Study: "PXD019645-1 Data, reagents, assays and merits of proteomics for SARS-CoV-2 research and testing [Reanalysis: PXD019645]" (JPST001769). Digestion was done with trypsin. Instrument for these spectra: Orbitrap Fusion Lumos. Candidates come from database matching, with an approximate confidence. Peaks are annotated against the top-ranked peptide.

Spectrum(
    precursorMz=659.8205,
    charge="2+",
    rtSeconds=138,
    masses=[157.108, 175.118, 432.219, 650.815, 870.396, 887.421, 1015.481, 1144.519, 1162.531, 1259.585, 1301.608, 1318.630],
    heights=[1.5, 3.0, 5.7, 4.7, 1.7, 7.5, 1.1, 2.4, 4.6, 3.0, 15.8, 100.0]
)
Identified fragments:
  1318.630 precursor+
  887.421 b9+
  432.219 y3+
  650.815 precursor-H2O++
  1162.531 y11+
  175.118 y1+
  1144.519 b11+
  870.396 b9-NH3+
  157.108 y1-H2O+
  1015.481 b10+
What it could be:
  RPGSVSSTDQER, 0.90
PTMs: none
Elemental formula: C51H87N19O22
Matched intensity: 88%
Bonds covered: 4 of 11
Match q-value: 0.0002